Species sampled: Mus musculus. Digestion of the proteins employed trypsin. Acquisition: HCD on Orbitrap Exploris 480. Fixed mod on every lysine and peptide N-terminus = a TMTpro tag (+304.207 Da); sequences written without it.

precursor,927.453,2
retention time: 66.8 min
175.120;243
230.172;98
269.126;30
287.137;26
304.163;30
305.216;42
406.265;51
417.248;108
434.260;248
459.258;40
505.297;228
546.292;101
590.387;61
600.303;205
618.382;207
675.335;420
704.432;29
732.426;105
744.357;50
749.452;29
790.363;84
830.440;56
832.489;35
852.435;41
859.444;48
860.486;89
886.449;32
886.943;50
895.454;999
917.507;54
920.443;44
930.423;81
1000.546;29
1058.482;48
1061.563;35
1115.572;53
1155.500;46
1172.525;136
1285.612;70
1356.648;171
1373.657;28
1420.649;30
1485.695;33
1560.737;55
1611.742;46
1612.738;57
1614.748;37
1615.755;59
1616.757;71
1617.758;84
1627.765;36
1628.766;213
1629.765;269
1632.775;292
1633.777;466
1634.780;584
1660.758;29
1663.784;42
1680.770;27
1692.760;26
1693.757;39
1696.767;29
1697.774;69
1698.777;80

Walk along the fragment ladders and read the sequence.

The precursor ion (m/z 927.453, charge 2+) has a neutral mass of 1852.891 Da.

y-ion series, C-terminus onward, starting at 19.018 (water plus a proton):
y1 175.120: +156.102 = R
y2 304.163: +129.043 = E
y3 417.248: +113.085 = L/I
y4 546.292: +129.044 = E
y5 675.335: +129.043 = E
y6 790.363: +115.028 = D
y? 1420.649: +630.286 = a stretch that the mass alone does not identify
Last y -> MH+ (whole peptide): 433.25 = E with the terminal +304.21

b series, read from the N-terminus, beginning at a proton (1.007):
b1 434.260: +433.253 = E with the terminal +304.21
b2 505.297: +71.037 = A
b3 618.382: +113.085 = L/I
b4 732.426: +114.044 = N
b5 860.486: +128.060 = Q
b6 917.507: +57.021 = G

The complement of y 790.363 lies 147.04 from b 917.507: M(+15.99)

matched_peptide = EAINQGM[Oxidation]DEELER; calculated_mass = 1852.880 Da. The ladders do not distinguish L from I.

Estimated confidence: 0.99
Peak annotations: 175.12 (y1), 287.14 (y2-NH3), 304.16 (y2), 305.22 (tag ion), 406.27 (a1), 417.25 (y3), 434.26 (b1), 505.30 (b2), 546.29 (y4), 590.39 (a3), 618.38 (b3), 675.34 (y5), 704.43 (a4), 732.43 (b4), 790.36 (y6), 832.49 (a5), 860.49 (b5), 895.45 (precursor-CH4SO++), 917.51 (b6), 930.42 (y8-CH4SO), 1000.55 (b7-CH4SO), 1058.48 (y9-CH4SO), 1115.57 (b8-CH4SO), 1172.53 (y10-CH4SO), 1285.61 (y11-CH4SO), 1356.65 (y12-CH4SO), 1373.66 (b10-CH4SO), 1420.65 (y12)